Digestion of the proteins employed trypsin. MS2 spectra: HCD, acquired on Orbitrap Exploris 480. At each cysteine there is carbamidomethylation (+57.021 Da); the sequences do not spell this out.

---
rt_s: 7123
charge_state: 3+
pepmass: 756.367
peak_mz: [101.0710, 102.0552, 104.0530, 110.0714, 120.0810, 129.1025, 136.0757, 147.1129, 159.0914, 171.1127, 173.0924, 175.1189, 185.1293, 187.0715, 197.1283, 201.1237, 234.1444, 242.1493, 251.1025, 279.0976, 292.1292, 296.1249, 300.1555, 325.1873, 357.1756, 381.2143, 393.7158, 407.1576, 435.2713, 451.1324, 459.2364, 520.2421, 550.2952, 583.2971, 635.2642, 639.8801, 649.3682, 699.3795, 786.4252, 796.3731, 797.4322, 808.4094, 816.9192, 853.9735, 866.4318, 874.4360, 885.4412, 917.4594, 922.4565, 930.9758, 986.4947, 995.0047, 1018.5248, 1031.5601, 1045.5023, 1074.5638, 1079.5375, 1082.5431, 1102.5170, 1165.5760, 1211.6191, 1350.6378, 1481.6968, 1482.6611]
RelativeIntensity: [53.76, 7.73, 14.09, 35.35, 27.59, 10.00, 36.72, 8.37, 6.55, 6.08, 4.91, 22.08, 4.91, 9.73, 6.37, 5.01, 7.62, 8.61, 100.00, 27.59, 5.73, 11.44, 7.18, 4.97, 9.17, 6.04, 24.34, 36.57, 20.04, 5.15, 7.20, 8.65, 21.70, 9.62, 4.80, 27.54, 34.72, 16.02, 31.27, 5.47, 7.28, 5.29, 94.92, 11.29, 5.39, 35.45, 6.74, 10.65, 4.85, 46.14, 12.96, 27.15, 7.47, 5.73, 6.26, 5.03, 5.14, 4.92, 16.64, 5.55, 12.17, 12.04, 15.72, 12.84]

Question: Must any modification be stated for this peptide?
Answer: No, there is none to report.

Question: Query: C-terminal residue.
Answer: The residue is arginine (R).

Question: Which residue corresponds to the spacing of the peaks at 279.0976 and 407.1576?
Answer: Here the gap is 128.0600, a match for glutamine (Q) with its residue mass of 128.0586.

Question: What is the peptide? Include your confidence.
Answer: DYQLDPVRDFTMHVDFLR (99%)

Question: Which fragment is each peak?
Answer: Q immonium = 101.07, M immonium = 104.05, H immonium = 110.07, F immonium = 120.08, Y immonium = 136.08, y1 = 175.12, int(PV) = 197.13, int(QL) = 242.15, a2 = 251.10, b2 = 279.10, int(YQ) = 292.13, y5^2 = 325.19, int(QLD) = 357.18, y6^2 = 393.72, b3 = 407.16, y3 = 435.27, y7^2 = 459.24, b4 = 520.24, y4 = 550.30, y9^2 = 583.30, b5 = 635.26, y5 = 649.37, y6 = 786.43, y13-NH3^2 = 808.41, y13^2 = 816.92, y14^2 = 874.44, y7 = 917.46, y15-NH3^2 = 922.46, y15^2 = 930.98, y16-NH3^2 = 986.49, y16^2 = 995.00, y8 = 1018.52, b9 = 1102.52, y9 = 1165.58, b11 = 1350.64
Probably mixed in: IPFPVDDGGFYTADAPGLEGAR (3+, m/z 755.70): y7 = 699.38, y9 = 885.44, b10 = 1045.50, y15 = 1481.70